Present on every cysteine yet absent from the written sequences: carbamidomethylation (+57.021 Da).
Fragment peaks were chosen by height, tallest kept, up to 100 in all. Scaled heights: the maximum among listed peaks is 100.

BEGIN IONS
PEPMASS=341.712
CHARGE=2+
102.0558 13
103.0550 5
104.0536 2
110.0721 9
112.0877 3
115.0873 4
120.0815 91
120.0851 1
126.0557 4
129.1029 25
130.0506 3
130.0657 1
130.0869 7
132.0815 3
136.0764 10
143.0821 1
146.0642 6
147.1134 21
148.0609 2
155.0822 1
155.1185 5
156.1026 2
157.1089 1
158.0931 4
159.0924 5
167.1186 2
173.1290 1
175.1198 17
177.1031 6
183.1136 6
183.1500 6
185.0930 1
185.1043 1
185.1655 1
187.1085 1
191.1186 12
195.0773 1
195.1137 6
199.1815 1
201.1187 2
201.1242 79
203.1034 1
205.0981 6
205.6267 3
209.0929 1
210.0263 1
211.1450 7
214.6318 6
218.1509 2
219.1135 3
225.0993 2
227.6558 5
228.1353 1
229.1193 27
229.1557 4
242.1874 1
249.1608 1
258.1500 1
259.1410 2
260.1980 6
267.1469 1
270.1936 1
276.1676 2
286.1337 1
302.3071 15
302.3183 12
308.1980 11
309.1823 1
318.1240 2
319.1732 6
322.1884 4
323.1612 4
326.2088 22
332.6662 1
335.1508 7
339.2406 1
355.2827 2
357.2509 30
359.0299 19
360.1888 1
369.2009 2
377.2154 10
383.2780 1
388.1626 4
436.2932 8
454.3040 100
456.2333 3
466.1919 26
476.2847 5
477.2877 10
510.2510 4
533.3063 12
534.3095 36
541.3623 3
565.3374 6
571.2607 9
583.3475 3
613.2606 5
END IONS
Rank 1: unknown
Neutral mass: 681.409 Da

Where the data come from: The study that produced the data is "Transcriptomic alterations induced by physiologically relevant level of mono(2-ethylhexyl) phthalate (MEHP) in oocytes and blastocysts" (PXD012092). The biological source of the sample is Bos taurus. The sample: material: in vitro matured oocytes (pool of 200). Protease for the digest: trypsin. Instrument for these spectra: Q Exactive.